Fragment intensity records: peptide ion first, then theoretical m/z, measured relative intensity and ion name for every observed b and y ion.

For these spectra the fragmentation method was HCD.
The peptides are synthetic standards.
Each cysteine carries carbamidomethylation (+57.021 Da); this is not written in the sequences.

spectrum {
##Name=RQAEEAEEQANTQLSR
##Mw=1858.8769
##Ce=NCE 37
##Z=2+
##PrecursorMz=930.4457
175.119 / 83 y1
262.151 / 33 y2
285.167 / 17 b2
375.235 / 17 y3
472.209 / 17 b8 2+
485.247 / 50 b4
503.294 / 17 y4
571.757 / 33 b10 2+
614.289 / 67 b5
679.303 / 33 b12 2+
685.326 / 33 b6
789.421 / 33 y7
814.369 / 67 b7
917.480 / 67 y8
943.412 / 100 b8
1046.522 / 50 y9
1071.470 / 50 b9
1142.507 / 50 b10
1175.565 / 33 y10
1246.602 / 83 y11
1256.550 / 50 b11
1357.598 / 33 b12
1375.645 / 50 y12
1485.656 / 17 b13
1504.687 / 17 y13
1575.724 / 50 y14
1685.773 / 33 b15
1703.783 / 50 y15
}

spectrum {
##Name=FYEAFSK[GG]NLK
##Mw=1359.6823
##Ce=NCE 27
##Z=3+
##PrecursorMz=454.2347
147.113 / 35 y1
260.197 / 20 y2
311.139 / 60 b2
352.208 / 17 y5 2+
374.240 / 40 y3
425.743 / 32 y6 2+
440.182 / 32 b3
461.261 / 17 y7 2+
511.219 / 38 b4
525.783 / 15 y8 2+
607.314 / 28 y9 2+
616.378 / 48 y4
703.410 / 100 y5
850.478 / 56 y6
921.515 / 59 y7
1050.558 / 9 y8
}

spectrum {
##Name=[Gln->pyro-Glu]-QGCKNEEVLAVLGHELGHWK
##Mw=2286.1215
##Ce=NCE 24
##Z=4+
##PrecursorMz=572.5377
329.091 / 4 b3
333.192 / 3 y2
350.640 / 6 b6 2+
392.549 / 2 y10 3+
415.161 / 17 b7 2+
416.228 / 4 y11 3+
453.733 / 2 y7 2+
453.923 / 20 y12 3+
457.186 / 2 b4
464.695 / 13 b8 2+
482.243 / 17 y8 2+
486.945 / 5 y13 3+
521.237 / 10 b9 2+
527.273 / 2 y4
538.785 / 23 y9 2+
556.756 / 7 b10 2+
571.229 / 3 b5
588.320 / 46 y10 2+
606.290 / 2 b11 2+
623.838 / 100 y11 2+
640.357 / 1 y5
653.686 / 1 y17 3+
680.380 / 80 y12 2+
700.272 / 11 b6
729.914 / 24 y13 2+
769.399 / 1 y6
794.436 / 3 y14 2+
829.315 / 33 b7
928.383 / 28 b8
963.480 / 2 y8
1041.467 / 2 b9
1112.504 / 2 b10
}

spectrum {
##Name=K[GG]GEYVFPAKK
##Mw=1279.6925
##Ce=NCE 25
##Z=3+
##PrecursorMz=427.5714
147.113 / 3 y1
222.152 / 19 y4 2+
275.208 / 6 y2
295.687 / 17 y5 2+
300.167 / 3 b2
345.221 / 1 y6 2+
346.174 / 1 b5 2+
346.245 / 5 y3
426.753 / 4 y7 2+
429.209 / 10 b3
443.298 / 100 y4
491.274 / 2 y8 2+
519.785 / 2 y9 2+
590.366 / 36 y5
592.273 / 37 b4
689.434 / 4 y6
691.341 / 65 b5
838.409 / 6 b6
852.498 / 2 y7
}

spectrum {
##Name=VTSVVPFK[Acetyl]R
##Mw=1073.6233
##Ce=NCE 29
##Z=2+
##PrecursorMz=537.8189
175.119 / 3 y1
201.123 / 16 b2
288.155 / 10 b3
295.176 / 5 y4 2+
344.711 / 3 y5 2+
387.224 / 14 b4
486.292 / 5 b5
589.346 / 100 y4
688.414 / 71 y5
787.482 / 8 y6
874.515 / 33 y7
975.562 / 5 y8
}

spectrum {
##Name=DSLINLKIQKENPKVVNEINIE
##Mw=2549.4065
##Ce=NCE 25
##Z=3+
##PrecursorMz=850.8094
148.060 / 12 y1
203.066 / 2 b2
261.145 / 36 y2
316.150 / 12 b3
375.187 / 14 y3
429.234 / 6 b4
543.277 / 3 b5
641.872 / 3 b11 2+
656.361 / 3 b6
698.893 / 6 b12 2+
811.467 / 3 b14 2+
861.001 / 7 b15 2+
897.540 / 3 b8
910.536 / 13 b16 2+
948.033 / 2 y16 2+
967.557 / 7 b17 2+
1032.078 / 29 b18 2+
1061.597 / 3 y18 2+
1088.620 / 62 b19 2+
1145.642 / 100 b20 2+
1202.184 / 4 b21 2+
}

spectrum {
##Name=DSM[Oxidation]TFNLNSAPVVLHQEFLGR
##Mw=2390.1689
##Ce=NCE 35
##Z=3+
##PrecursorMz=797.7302
175.119 / 14 y1
203.066 / 8 b2
232.140 / 14 y2
345.224 / 7 y3
350.102 / 34 b3
375.201 / 5 y6 2+
443.730 / 23 y7 2+
451.149 / 20 b4
492.293 / 17 y4
500.272 / 10 y8 2+
549.806 / 15 y9 2+
598.218 / 3 b5
599.341 / 4 y10 2+
621.336 / 19 y5
647.867 / 100 y11 2+
683.385 / 26 y12 2+
726.902 / 22 y13 2+
749.394 / 40 y6
783.923 / 27 y14 2+
825.345 / 5 b7
840.465 / 15 y15 2+
886.453 / 60 y7
897.487 / 10 y16 2+
971.021 / 6 y17 2+
999.537 / 45 y8
1021.545 / 3 y18 2+
1098.605 / 23 y9
1197.674 / 7 y10
1294.727 / 55 y11
1365.764 / 6 y12
1452.796 / 3 y13
}

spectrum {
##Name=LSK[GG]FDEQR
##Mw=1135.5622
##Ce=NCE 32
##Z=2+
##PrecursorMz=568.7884
175.119 / 9 y1
201.123 / 7 b2
303.178 / 19 y2
432.220 / 20 y3
443.261 / 8 b3
468.730 / 24 y6 2+
512.246 / 30 y7 2+
547.247 / 36 y4
590.330 / 2 b4
694.315 / 100 y5
705.357 / 1 b5
936.453 / 28 y6
1023.485 / 33 y7
}